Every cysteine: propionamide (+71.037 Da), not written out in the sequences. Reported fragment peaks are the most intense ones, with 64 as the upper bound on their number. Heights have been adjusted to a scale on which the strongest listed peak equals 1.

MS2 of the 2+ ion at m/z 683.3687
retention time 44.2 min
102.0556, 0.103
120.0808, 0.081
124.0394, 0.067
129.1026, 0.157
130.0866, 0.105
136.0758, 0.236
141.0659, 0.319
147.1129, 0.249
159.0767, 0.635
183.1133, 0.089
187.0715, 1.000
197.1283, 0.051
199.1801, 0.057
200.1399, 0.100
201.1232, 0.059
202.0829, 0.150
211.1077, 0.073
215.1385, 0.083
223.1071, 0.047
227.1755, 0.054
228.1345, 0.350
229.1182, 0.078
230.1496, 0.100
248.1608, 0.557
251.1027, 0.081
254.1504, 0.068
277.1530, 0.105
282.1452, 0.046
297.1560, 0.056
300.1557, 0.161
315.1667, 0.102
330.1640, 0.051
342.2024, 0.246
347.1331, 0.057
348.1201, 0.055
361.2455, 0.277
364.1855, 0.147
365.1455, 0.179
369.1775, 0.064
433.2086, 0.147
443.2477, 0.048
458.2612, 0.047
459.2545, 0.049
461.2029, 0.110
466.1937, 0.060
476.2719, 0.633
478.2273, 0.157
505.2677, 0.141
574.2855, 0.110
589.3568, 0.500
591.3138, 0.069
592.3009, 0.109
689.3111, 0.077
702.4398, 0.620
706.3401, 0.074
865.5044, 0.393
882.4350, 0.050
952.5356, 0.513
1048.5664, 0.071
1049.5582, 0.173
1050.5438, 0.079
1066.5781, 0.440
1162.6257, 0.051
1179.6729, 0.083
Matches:
  GELNSYLIDITK | secure
Theoretical neutral mass: 1364.7187 Da
Error: +3.0 ppm
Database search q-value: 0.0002
Neutral mass: 1364.723 Da
Order not shown by the fragments: G1-E2
Fragment ions:
102.0556, 0.103 <imm(E)>
120.0808, 0.081 <?>
124.0394, 0.067 <?>
129.1026, 0.157 <y1-H2O>
130.0866, 0.105 <y1-NH3>
136.0758, 0.236 <imm(Y)>
141.0659, 0.319 <?>
147.1129, 0.249 <y1>
159.0767, 0.635 <a2>
183.1133, 0.089 <?>
187.0715, 1.000 <b2>
197.1283, 0.051 <internal-IT-H2O>
199.1801, 0.057 <internal-LI-CO>
200.1399, 0.100 <internal-LN-CO>
201.1232, 0.059 <internal-ID-CO>
202.0829, 0.150 <internal-NS>
211.1077, 0.073 <?>
215.1385, 0.083 <internal-IT>
223.1071, 0.047 <internal-SY-CO>
227.1755, 0.054 <internal-LI>
228.1345, 0.350 <internal-LN>
229.1182, 0.078 <internal-ID>
230.1496, 0.100 <y2-H2O>
248.1608, 0.557 <y2>
251.1027, 0.081 <internal-SY>
254.1504, 0.068 <?>
277.1530, 0.105 <internal-YL>
282.1452, 0.046 <b3-H2O>
297.1560, 0.056 <internal-LNS-H2O>
300.1557, 0.161 <b3>
315.1667, 0.102 <internal-LNS>
330.1640, 0.051 <internal-DIT>
342.2024, 0.246 <internal-LID>
347.1331, 0.057 <internal-NSY-H2O>
348.1201, 0.055 <?>
361.2455, 0.277 <y3>
364.1855, 0.147 <internal-SYL>
365.1455, 0.179 <internal-NSY>
369.1775, 0.064 <?>
433.2086, 0.147 <?>
443.2477, 0.048 <internal-IDIT>
458.2612, 0.047 <y4-H2O>
459.2545, 0.049 <?>
461.2029, 0.110 <?>
466.1937, 0.060 <?>
476.2719, 0.633 <y4>
478.2273, 0.157 <internal-LNSY>
505.2677, 0.141 <internal-YLID>
574.2855, 0.110 <?>
589.3568, 0.500 <y5>
591.3138, 0.069 <?>
592.3009, 0.109 <?>
689.3111, 0.077 <?>
702.4398, 0.620 <y6>
706.3401, 0.074 <?>
865.5044, 0.393 <y7>
882.4350, 0.050 <?>
952.5356, 0.513 <y8>
1048.5664, 0.071 <y9-H2O>
1049.5582, 0.173 <y9-NH3>
1050.5438, 0.079 <?>
1066.5781, 0.440 <y9>
1162.6257, 0.051 <?>
1179.6729, 0.083 <y10>

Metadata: Enzyme used for proteolysis: trypsin. Tandem mass spectra were obtained on Q Exactive.